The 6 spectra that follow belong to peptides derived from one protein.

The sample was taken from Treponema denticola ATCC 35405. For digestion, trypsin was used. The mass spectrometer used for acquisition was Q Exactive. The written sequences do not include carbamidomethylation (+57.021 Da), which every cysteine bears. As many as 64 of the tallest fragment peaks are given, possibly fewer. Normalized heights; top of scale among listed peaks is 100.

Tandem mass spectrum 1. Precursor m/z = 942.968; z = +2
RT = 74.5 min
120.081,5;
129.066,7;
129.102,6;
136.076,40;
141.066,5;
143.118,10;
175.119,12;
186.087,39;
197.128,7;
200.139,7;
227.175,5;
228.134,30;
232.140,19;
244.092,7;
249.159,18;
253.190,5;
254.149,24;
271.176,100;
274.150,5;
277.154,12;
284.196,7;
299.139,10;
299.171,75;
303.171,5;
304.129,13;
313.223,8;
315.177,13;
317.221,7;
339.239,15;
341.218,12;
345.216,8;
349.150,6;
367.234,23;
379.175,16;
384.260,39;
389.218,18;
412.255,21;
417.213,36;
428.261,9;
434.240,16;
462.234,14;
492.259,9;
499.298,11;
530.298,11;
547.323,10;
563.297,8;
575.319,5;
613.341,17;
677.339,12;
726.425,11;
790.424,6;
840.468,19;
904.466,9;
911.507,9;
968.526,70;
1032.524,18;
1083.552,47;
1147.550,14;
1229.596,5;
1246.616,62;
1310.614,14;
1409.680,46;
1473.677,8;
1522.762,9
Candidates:
1. AGGLLYYDGANLNAIM(+15.99)GR [high]
Identified fragments:
120.081,5 n/a;
129.066,7 b_2+;
129.102,6 n/a;
136.076,40 Y immonium;
141.066,5 n/a;
143.118,10 n/a;
175.119,12 y_1+;
186.087,39 b_3+;
197.128,7 n/a;
200.139,7 n/a;
227.175,5 n/a;
228.134,30 internal GGL;
232.140,19 y_2+;
244.092,7 internal DGA;
249.159,18 n/a;
253.190,5 n/a;
254.149,24 n/a;
271.176,100 a_4+;
274.150,5 n/a;
277.154,12 n/a;
284.196,7 internal GLL;
299.139,10 n/a;
299.171,75 b_4+;
303.171,5 n/a;
304.129,13 n/a;
313.223,8 n/a;
315.177,13 y_3-CH4SO+;
317.221,7 n/a;
339.239,15 n/a;
341.218,12 internal GGLL;
345.216,8 n/a;
349.150,6 n/a;
367.234,23 n/a;
379.175,16 y_3+;
384.260,39 a_5+;
389.218,18 n/a;
412.255,21 b_5+;
417.213,36 n/a;
428.261,9 y_4-CH4SO+;
434.240,16 n/a;
462.234,14 n/a;
492.259,9 y_4+;
499.298,11 y_5-CH4SO+;
530.298,11 n/a;
547.323,10 a_6+;
563.297,8 y_5+;
575.319,5 b_6+;
613.341,17 y_6-CH4SO+;
677.339,12 y_6+;
726.425,11 y_7-CH4SO+;
790.424,6 y_7+;
840.468,19 y_8-CH4SO+;
904.466,9 y_8+;
911.507,9 y_9-CH4SO+;
968.526,70 y_10-CH4SO+;
1032.524,18 y_10+;
1083.552,47 y_11-CH4SO+;
1147.550,14 y_11+;
1229.596,5 n/a;
1246.616,62 y_12-CH4SO+;
1310.614,14 y_12+;
1409.680,46 y_13-CH4SO+;
1473.677,8 y_13+;
1522.762,9 y_14-CH4SO+

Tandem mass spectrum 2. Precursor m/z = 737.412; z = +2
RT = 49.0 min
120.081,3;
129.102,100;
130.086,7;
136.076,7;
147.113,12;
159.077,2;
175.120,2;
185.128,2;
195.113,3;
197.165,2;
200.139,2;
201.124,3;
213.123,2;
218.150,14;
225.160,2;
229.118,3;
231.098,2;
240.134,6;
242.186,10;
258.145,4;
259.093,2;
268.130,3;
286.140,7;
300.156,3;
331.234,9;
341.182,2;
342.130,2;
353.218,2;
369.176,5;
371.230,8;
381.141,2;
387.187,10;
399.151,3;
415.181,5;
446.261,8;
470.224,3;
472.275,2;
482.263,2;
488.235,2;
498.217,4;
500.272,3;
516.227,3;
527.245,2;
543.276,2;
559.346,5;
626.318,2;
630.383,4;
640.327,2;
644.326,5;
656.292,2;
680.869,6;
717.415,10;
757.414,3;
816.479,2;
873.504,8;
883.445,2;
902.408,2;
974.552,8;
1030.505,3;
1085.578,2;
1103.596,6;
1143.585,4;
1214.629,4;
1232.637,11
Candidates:
1. IKEETGVSALDIAK [high]
Identified fragments:
120.081,3 n/a;
129.102,100 y_1-H2O+;
130.086,7 y_1-NH3+;
136.076,7 n/a;
147.113,12 y_1+;
159.077,2 internal TG;
175.120,2 n/a;
185.128,2 internal AL;
195.113,3 n/a;
197.165,2 n/a;
200.139,2 y_2-H2O+;
201.124,3 y_2-NH3+;
213.123,2 n/a;
218.150,14 y_2+;
225.160,2 b_2-NH3+;
229.118,3 internal LD;
231.098,2 internal ET;
240.134,6 internal KE-H2O;
242.186,10 b_2+;
258.145,4 internal KE;
259.093,2 internal EE;
268.130,3 n/a;
286.140,7 n/a;
300.156,3 internal ALD;
331.234,9 y_3+;
341.182,2 n/a;
342.130,2 n/a;
353.218,2 b_3-H2O+;
369.176,5 internal KEE-H2O;
371.230,8 b_3+;
381.141,2 n/a;
387.187,10 internal KEE;
399.151,3 n/a;
415.181,5 n/a;
446.261,8 y_4+;
470.224,3 n/a;
472.275,2 a_4+;
482.263,2 b_4-H2O+;
488.235,2 internal KEET;
498.217,4 n/a;
500.272,3 b_4+;
516.227,3 n/a;
527.245,2 n/a;
543.276,2 n/a;
559.346,5 y_5+;
626.318,2 n/a;
630.383,4 y_6+;
640.327,2 b_6-H2O+;
644.326,5 n/a;
656.292,2 n/a;
680.869,6 y_13++;
717.415,10 y_7+;
757.414,3 b_7+;
816.479,2 y_8+;
873.504,8 y_9+;
883.445,2 n/a;
902.408,2 n/a;
974.552,8 y_10+;
1030.505,3 n/a;
1085.578,2 y_11-H2O+;
1103.596,6 y_11+;
1143.585,4 b_11+;
1214.629,4 y_12-H2O+;
1232.637,11 y_12+

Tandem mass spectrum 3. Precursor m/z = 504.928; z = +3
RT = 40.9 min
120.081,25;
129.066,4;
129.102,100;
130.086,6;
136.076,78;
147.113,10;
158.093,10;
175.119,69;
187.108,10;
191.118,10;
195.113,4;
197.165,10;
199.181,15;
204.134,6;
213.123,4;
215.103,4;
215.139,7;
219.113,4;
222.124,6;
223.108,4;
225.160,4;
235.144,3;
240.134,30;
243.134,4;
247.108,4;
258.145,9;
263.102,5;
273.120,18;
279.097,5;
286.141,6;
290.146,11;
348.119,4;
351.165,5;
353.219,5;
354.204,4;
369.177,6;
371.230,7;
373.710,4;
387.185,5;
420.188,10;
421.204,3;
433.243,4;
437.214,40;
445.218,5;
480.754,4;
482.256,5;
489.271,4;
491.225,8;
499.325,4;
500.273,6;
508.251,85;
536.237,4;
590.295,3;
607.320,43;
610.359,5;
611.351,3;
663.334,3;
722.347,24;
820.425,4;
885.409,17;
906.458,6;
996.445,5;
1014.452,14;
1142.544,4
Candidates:
1. KLEKEYDVAFDR [high]
Identified fragments:
120.081,25 F immonium;
129.066,4 n/a;
129.102,100 n/a;
130.086,6 n/a;
136.076,78 Y immonium;
147.113,10 n/a;
158.093,10 y_1-NH3+;
175.119,69 y_1+;
187.108,10 internal DV-CO;
191.118,10 n/a;
195.113,4 n/a;
197.165,10 n/a;
199.181,15 n/a;
204.134,6 n/a;
213.123,4 n/a;
215.103,4 internal DV;
215.139,7 internal LE-CO;
219.113,4 y_3++;
222.124,6 n/a;
223.108,4 n/a;
225.160,4 b_2-NH3+;
235.144,3 n/a;
240.134,30 internal EK-H2O;
243.134,4 internal LE;
247.108,4 n/a;
258.145,9 internal EK;
263.102,5 internal FD;
273.120,18 y_2-NH3+;
279.097,5 internal YD;
286.141,6 internal DVA;
290.146,11 y_2+;
348.119,4 n/a;
351.165,5 n/a;
353.219,5 b_3-H2O+;
354.204,4 b_3-NH3+;
369.177,6 internal EKE-H2O;
371.230,7 b_3+;
373.710,4 n/a;
387.185,5 internal EKE;
420.188,10 y_3-NH3+;
421.204,3 n/a;
433.243,4 n/a;
437.214,40 y_3+;
445.218,5 b_7-NH3++;
480.754,4 n/a;
482.256,5 n/a;
489.271,4 n/a;
491.225,8 y_4-NH3+;
499.325,4 b_4+;
500.273,6 internal LEKE;
508.251,85 y_4+;
536.237,4 internal KEYD;
590.295,3 y_5-NH3+;
607.320,43 y_5+;
610.359,5 b_5-H2O+;
611.351,3 n/a;
663.334,3 n/a;
722.347,24 y_6+;
820.425,4 n/a;
885.409,17 y_7+;
906.458,6 b_7+;
996.445,5 y_8-H2O+;
1014.452,14 y_8+;
1142.544,4 y_9+

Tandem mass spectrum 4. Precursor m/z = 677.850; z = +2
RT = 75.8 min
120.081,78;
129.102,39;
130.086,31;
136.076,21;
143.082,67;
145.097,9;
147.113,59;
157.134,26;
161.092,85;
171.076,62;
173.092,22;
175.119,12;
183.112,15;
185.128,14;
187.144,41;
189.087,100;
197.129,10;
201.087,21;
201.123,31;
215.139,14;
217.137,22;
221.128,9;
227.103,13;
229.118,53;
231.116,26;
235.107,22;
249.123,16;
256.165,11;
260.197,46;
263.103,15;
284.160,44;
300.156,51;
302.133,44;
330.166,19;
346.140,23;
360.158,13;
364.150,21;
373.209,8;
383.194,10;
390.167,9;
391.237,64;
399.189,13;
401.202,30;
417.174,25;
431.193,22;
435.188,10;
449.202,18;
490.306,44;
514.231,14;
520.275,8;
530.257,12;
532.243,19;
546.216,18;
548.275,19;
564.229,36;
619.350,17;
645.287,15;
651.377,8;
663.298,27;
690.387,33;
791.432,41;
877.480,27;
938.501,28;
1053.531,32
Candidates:
1. STLDFTAEVMIK [high]
Identified fragments:
120.081,78 F immonium;
129.102,39 y_1-H2O+;
130.086,31 y_1-NH3+;
136.076,21 n/a;
143.082,67 n/a;
145.097,9 internal TA-CO;
147.113,59 y_1+;
157.134,26 n/a;
161.092,85 a_2+;
171.076,62 b_2-H2O+;
173.092,22 internal TA;
175.119,12 n/a;
183.112,15 n/a;
185.128,14 n/a;
187.144,41 internal TL-CO;
189.087,100 b_2+;
197.129,10 internal TL-H2O;
201.087,21 internal AE;
201.123,31 internal LD-CO;
215.139,14 internal TL;
217.137,22 n/a;
221.128,9 internal FT-CO;
227.103,13 n/a;
229.118,53 internal LD;
231.116,26 internal VM;
235.107,22 internal DF-CO;
249.123,16 internal FT;
256.165,11 n/a;
260.197,46 y_2+;
263.103,15 internal DF;
284.160,44 b_3-H2O+;
300.156,51 internal AEV;
302.133,44 internal TAE;
330.166,19 internal TLD;
346.140,23 internal DFT-H2O;
360.158,13 internal EVM;
364.150,21 internal DFT;
373.209,8 n/a;
383.194,10 n/a;
390.167,9 n/a;
391.237,64 y_3+;
399.189,13 b_4-H2O+;
401.202,30 internal TAEV;
417.174,25 n/a;
431.193,22 internal AEVM;
435.188,10 internal DFTA;
449.202,18 internal FTAE;
490.306,44 y_4+;
514.231,14 n/a;
520.275,8 n/a;
530.257,12 n/a;
532.243,19 n/a;
546.216,18 n/a;
548.275,19 n/a;
564.229,36 n/a;
619.350,17 y_5+;
645.287,15 n/a;
651.377,8 n/a;
663.298,27 n/a;
690.387,33 y_6+;
791.432,41 y_7+;
877.480,27 n/a;
938.501,28 y_8+;
1053.531,32 y_9+

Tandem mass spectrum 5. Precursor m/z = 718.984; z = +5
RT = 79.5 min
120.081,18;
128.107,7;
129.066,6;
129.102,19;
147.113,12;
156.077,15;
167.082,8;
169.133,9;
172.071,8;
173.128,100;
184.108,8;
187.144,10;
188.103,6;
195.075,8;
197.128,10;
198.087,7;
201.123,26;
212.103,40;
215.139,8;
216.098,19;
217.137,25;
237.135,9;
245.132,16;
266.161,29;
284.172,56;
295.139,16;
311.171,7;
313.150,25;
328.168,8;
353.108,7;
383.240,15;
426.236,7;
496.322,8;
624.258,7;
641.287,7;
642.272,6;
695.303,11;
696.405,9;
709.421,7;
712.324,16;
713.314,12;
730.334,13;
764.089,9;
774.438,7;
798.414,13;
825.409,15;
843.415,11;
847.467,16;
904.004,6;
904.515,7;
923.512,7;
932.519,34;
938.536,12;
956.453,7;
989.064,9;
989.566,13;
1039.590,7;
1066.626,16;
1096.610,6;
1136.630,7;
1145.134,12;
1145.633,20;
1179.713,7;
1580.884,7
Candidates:
1. TVGNDTAALMLTNPNTLGLFETHIKEIAEIVHK [high]
Identified fragments:
120.081,18 F immonium;
128.107,7 n/a;
129.066,6 n/a;
129.102,19 y_1-H2O+;
147.113,12 y_1+;
156.077,15 n/a;
167.082,8 n/a;
169.133,9 n/a;
172.071,8 internal GN;
173.128,100 a_2+;
184.108,8 internal NP-CO;
187.144,10 internal LT-CO;
188.103,6 internal TN-CO;
195.075,8 n/a;
197.128,10 internal LT-H2O;
198.087,7 internal TN-H2O;
201.123,26 b_2+;
212.103,40 internal NP;
215.139,8 internal LT;
216.098,19 internal TN;
217.137,25 internal LM-CO;
237.135,9 internal VH;
245.132,16 internal LM;
266.161,29 y_2-H2O+;
284.172,56 y_2+;
295.139,16 internal TNP-H2O;
311.171,7 n/a;
313.150,25 internal TNP;
328.168,8 n/a;
353.108,7 n/a;
383.240,15 y_3+;
426.236,7 internal LTNP;
496.322,8 y_4+;
624.258,7 n/a;
641.287,7 b_7-H2O+;
642.272,6 b_7-NH3+;
695.303,11 n/a;
696.405,9 y_6+;
709.421,7 y_12++;
712.324,16 b_8-H2O+;
713.314,12 b_8-NH3+;
730.334,13 b_8+;
764.089,9 n/a;
774.438,7 n/a;
798.414,13 n/a;
825.409,15 b_9-H2O+;
843.415,11 b_9+;
847.467,16 y_14++;
904.004,6 y_15++;
904.515,7 n/a;
923.512,7 y_16-H2O++;
932.519,34 y_16++;
938.536,12 y_8+;
956.453,7 b_10-H2O+;
989.064,9 y_17++;
989.566,13 y_17++ isotope;
1039.590,7 y_18++;
1066.626,16 y_9+;
1096.610,6 y_19++;
1136.630,7 y_20-NH3++;
1145.134,12 y_20++;
1145.633,20 y_20++ isotope;
1179.713,7 y_10+;
1580.884,7 n/a

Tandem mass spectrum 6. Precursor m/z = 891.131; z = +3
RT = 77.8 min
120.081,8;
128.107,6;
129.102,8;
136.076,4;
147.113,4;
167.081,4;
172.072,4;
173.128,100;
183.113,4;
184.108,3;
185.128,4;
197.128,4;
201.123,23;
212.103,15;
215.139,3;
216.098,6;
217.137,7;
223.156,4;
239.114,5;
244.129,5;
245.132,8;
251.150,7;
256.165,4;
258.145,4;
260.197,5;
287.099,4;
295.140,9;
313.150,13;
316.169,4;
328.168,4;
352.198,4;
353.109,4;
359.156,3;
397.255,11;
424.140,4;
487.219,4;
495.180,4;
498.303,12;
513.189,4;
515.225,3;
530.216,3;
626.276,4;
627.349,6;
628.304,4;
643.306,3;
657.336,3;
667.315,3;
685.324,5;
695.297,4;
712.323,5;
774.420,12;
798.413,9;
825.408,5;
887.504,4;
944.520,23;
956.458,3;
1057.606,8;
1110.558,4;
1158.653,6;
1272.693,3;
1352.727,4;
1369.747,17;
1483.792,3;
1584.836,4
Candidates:
1. TVGNDTAALMLTNPNTLGLFETHIK [high]
Identified fragments:
120.081,8 F immonium;
128.107,6 n/a;
129.102,8 y_1-H2O+;
136.076,4 n/a;
147.113,4 y_1+;
167.081,4 n/a;
172.072,4 internal GN;
173.128,100 a_2+;
183.113,4 b_2-H2O+;
184.108,3 internal NP-CO;
185.128,4 internal AL;
197.128,4 internal LT-H2O;
201.123,23 b_2+;
212.103,15 internal NP;
215.139,3 internal LT;
216.098,6 internal TN;
217.137,7 internal LM-CO;
223.156,4 internal HI-CO;
239.114,5 internal TH;
244.129,5 internal TAA;
245.132,8 internal LM;
251.150,7 internal HI;
256.165,4 internal AAL;
258.145,4 b_3+;
260.197,5 y_2+;
287.099,4 internal GND;
295.140,9 internal TNP-H2O;
313.150,13 internal TNP;
316.169,4 internal ALM;
328.168,4 n/a;
352.198,4 internal THI;
353.109,4 n/a;
359.156,3 internal DTAA;
397.255,11 y_3+;
424.140,4 n/a;
487.219,4 b_5+;
495.180,4 n/a;
498.303,12 y_4+;
513.189,4 n/a;
515.225,3 internal FETH;
530.216,3 n/a;
626.276,4 n/a;
627.349,6 y_5+;
628.304,4 n/a;
643.306,3 n/a;
657.336,3 n/a;
667.315,3 n/a;
685.324,5 n/a;
695.297,4 n/a;
712.323,5 b_8-H2O+;
774.420,12 y_6+;
798.413,9 n/a;
825.408,5 b_9-H2O+;
887.504,4 y_7+;
944.520,23 y_8+;
956.458,3 b_10-H2O+;
1057.606,8 y_9+;
1110.558,4 n/a;
1158.653,6 y_10+;
1272.693,3 y_11+;
1352.727,4 y_12-NH3+;
1369.747,17 y_12+;
1483.792,3 y_13+;
1584.836,4 y_14+

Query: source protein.
Probable glycine dehydrogenase (decarboxylating) subunit 2 (gcvPB, P62031).

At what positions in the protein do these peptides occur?
TVGNDTAALMLTNPNTLGLFETHIK (197-221), TVGNDTAALMLTNPNTLGLFETHIKEIAEIVHK (197-229), AGGLLYYDGANLNAIMGR (230-247), KLEKEYDVAFDR (357-368), IKEETGVSALDIAK (381-394), STLDFTAEVMIK (427-438).

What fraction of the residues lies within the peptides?
Covered: 89 of 482 residues = 18%.